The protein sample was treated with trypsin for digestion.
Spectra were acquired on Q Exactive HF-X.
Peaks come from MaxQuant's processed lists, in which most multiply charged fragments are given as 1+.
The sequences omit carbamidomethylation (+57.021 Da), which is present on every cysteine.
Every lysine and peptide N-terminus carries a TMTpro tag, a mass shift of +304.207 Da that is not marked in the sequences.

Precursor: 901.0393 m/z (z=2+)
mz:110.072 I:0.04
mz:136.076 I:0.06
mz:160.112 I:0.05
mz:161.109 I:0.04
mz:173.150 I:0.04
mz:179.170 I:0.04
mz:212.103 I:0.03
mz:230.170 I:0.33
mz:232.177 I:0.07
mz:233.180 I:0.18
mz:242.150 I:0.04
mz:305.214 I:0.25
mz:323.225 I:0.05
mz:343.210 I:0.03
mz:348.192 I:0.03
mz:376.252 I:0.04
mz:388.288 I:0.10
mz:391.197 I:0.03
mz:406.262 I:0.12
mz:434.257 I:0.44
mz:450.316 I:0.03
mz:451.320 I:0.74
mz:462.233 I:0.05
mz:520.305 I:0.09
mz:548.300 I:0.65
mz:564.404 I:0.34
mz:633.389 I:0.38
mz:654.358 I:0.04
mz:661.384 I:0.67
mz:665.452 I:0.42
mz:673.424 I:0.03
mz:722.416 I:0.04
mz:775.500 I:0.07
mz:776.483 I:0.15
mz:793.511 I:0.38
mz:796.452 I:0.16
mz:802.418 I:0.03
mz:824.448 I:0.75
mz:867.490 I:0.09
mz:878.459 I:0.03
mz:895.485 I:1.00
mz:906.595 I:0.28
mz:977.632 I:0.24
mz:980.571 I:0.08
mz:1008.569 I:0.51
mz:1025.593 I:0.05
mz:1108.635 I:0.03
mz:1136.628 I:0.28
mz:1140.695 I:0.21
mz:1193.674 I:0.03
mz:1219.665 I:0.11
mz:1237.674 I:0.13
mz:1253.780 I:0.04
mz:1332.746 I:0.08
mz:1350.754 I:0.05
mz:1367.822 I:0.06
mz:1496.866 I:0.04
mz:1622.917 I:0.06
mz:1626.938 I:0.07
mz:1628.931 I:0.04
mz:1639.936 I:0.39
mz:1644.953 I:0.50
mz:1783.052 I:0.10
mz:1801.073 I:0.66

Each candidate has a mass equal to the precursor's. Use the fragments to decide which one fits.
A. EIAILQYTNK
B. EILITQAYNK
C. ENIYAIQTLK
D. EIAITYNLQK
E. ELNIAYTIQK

Answer C: ENIYAIQTLK. Per candidate, the matched b and y ions number 4 for A, 4 for B, 18 for C, 4 for D and 8 for E.

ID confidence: 0.99
Fragment ions: 451.320: y1, 564.404: y2, 665.452: y3, 793.511: y4, 906.595: y5, 977.632: y6, 1140.695: y7, 1253.780: y8, 1367.822: y9, 434.257: b1, 548.300: b2, 661.384: b3, 824.448: b4, 895.485: b5, 1008.569: b6, 1136.628: b7, 1237.674: b8, 1350.754: b9, 775.500: y4-18, 776.483: y4-17, 878.459: b5-17, 1219.665: b8-18, 1332.746: b9-18, 406.262: a1, 520.305: a2, 633.389: a3, 796.452: a4, 867.490: a5, 980.571: a6, 1108.635: a7, 1801.073: precursor, 242.150: int. IQ, 348.192: int. IYA, 391.197: int. NIY, 462.233: int. NIYA, 136.076: immonium Y, 305.214: tag ion